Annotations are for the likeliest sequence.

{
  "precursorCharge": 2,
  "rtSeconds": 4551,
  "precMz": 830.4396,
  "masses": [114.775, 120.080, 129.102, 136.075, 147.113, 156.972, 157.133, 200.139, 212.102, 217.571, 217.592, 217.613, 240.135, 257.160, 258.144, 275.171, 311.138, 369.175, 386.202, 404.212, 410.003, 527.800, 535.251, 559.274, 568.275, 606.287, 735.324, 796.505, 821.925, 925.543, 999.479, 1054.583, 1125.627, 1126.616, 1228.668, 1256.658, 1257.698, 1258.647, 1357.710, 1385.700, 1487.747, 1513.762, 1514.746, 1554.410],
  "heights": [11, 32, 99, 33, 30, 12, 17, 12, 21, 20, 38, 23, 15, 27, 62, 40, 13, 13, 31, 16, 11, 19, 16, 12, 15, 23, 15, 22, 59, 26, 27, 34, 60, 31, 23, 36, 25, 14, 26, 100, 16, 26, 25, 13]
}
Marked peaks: 147.113 = y1 +K, 275.171 = y2 +Q, 404.212 = y3 +E, 535.251 = y4 +M, 606.287 = y5 +A, 735.324 = y6 +E, 796.505 = b8, 925.543 = b9 +E, 1054.583 = b10 +E, 527.800 = b10++, 1125.627 = b11 +A, 1256.658 = b12 +M, 1385.700 = b13 +E, 1513.762 = b14 +Q, 129.102 = y1-H2O, 257.160 = y2-H2O, 258.144 = y2-NH3, 386.202 = y3-H2O, 157.133 = a2, 1228.668 = a12, 1357.710 = a13, 821.925 = precursor-NH3++
Candidate: ALSLARALEEAMEQK
How sure: confident, 99%
Theoretical neutral mass: 1658.8662 Da; Mass error: -0.9 ppm; Bond coverage: 7 of 14; Protein: Myosin-9 (Myh9, Q8VDD5); Protein positions: 1478-1492; Species: Mus musculus

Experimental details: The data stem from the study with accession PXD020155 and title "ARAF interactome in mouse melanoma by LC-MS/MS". Species sampled: Mus musculus. Conditions of this sample: strain: NRAS-mutated mouse melanoma cells; material: cultured melanoma cells; medium: HAM F-12 with 10% fetal bovine serum; extract: anti-ARAF immunoprecipitation, on-bead tryptic digest. The peptides result from digestion with trypsin. How were the spectra acquired? On Q Exactive HF-X, using HCD.